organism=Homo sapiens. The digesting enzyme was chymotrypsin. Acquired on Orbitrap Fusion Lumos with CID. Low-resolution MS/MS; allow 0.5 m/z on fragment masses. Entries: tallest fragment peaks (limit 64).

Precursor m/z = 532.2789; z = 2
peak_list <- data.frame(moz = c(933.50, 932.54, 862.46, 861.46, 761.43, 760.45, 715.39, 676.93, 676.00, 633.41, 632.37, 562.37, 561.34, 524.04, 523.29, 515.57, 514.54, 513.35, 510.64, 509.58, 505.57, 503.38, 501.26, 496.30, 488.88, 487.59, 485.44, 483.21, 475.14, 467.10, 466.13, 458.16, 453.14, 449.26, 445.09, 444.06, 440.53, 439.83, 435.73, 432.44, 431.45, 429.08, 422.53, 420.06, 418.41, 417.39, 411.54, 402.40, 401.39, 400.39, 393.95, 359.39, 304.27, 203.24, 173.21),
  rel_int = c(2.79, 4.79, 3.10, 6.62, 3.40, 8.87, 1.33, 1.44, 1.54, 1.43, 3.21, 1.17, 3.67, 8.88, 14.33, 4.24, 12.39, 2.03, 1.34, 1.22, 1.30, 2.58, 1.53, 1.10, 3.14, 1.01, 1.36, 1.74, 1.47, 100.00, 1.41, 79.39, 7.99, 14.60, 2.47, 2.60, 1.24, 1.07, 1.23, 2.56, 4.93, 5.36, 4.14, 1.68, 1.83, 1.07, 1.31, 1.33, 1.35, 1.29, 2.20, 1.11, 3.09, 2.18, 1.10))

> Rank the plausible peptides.
TTRAMAQTAI
Reliability: secure, 99%

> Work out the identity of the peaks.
[(304.27, "y3"), (467.10, "b9^2"), (503.38, "y5"), (523.29, "prec-18^2"), (561.34, "b5"), (562.37, "b5 iso1"), (632.37, "b6"), (633.41, "b6 iso1"), (760.45, "b7"), (761.43, "b7 iso1"), (932.54, "b9"), (933.50, "b9 iso1")]

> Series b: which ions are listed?
b5, b6, b7 and b9.